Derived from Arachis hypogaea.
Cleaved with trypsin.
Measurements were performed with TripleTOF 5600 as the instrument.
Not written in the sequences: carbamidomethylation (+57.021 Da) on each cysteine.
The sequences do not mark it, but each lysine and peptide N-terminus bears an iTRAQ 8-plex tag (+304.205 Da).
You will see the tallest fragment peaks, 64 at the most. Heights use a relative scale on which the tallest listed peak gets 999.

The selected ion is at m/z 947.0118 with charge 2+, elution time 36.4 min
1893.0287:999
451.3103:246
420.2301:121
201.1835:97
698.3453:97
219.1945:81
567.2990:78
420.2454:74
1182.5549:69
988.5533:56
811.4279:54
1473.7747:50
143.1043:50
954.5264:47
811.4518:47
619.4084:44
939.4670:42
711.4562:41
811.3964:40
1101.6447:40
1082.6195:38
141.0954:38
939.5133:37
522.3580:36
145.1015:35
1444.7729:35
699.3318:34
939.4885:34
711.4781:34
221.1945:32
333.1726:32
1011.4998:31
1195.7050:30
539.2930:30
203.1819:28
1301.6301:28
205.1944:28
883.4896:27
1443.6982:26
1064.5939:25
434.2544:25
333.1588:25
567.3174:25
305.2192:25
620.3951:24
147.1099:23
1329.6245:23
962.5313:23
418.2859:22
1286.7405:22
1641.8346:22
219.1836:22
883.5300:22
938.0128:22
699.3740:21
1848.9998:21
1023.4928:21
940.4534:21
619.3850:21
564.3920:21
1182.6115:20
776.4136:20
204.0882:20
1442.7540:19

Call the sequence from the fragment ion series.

Converting the precursor at m/z 947.0118 (2+) to neutral mass gives 1892.009 Da.

y ladder (C-terminus first), start = water + proton (19.018):
y1 451.3103: +432.2925 = K(+304.21)
y2 564.3920: +113.0817 = L/I
y3 711.4781: +147.0861 = F
y5 883.5300: +172.0519 = a gap (could be D + G, in either order)
y7 1082.6195: +199.0895 = a gap (could be A + Q, in either order)
y8 1195.7050: +113.0855 = L/I
From the last y ion up to MH+: 697.31 = a gap, left open

b series | from N-terminus | start H+ (1.007):
b1 420.2454: +419.2381 = D with the terminal +304.21
b2 567.2990: +147.0536 = F
b3 698.3453: +131.0463 = M
b4 811.4279: +113.0826 = L/I
b5 939.4885: +128.0606 = Q
b? 1182.5549: +243.0664 = a gap (could be D + Q, or E + N, in either order)
b? 1329.6245: +147.0696 = F
What remains between the final b ion and the whole peptide (MH+, less water)? 545.38 = a gap (could be K(+304.21) + L/I, in either order)

From b 939.4885, y 883.5300 and the neutral mass: 71.01 = A

The steps fix DFMLQA<gap 172.0519>FLK, where a mass stands for residues that they leave open. L stands for leucine or isoleucine, which have the same mass.

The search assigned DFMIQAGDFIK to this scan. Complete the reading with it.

172.0519: GD, 172.048 by calculation
Peptide mass: 1892.033 Da (calculated).

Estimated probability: 0.99
Assignments:
* 420.2454 = b1
* 451.3103 = y1
* 564.3920 = y2
* 567.2990 = b2
* 698.3453 = b3
* 711.4781 = y3
* 811.4279 = b4
* 883.5300 = y5
* 938.0128 = parent-H2O++
* 939.4885 = b5
* 1064.5939 = y7-H2O
* 1082.6195 = y7
* 1182.5549 = b8
* 1195.7050 = y8
* 1329.6245 = b9
* 1442.7540 = b10
* 1893.0287 = parent